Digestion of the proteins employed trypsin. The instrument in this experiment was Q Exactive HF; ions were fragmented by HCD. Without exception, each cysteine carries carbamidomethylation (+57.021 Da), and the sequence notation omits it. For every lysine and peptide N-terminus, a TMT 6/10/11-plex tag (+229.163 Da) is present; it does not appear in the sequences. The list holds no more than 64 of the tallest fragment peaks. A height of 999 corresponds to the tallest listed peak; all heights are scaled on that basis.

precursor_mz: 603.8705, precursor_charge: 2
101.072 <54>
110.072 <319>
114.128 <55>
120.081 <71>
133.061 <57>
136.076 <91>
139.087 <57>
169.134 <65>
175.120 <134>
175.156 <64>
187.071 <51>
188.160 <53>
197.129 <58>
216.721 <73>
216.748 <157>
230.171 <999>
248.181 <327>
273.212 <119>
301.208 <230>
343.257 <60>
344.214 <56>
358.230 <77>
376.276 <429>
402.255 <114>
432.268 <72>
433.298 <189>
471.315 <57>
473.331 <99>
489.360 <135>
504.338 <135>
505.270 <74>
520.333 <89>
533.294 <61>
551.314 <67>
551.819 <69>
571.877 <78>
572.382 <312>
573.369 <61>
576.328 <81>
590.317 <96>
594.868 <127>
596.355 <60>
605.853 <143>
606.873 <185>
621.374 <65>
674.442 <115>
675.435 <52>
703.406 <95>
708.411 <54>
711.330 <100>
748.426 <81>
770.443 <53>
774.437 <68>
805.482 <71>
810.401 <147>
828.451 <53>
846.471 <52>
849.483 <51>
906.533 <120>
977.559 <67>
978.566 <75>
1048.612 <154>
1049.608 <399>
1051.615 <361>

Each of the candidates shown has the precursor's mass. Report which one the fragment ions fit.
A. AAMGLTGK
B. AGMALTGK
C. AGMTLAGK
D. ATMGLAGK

D
In terms of matched b and y ions, the counts are 5 for A, 6 for B, 9 for C and 12 for D.

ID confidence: 99%
Peak identities: y1 376.276, y2 433.298, y3 504.338, y5 674.442, y6 805.482, y7 906.533, b1 301.208, b2 402.255, b3 533.294, b4 590.317, b5 703.406, b6 774.437, a1 273.212, parent-H2O++ 594.868, intact tag 230.171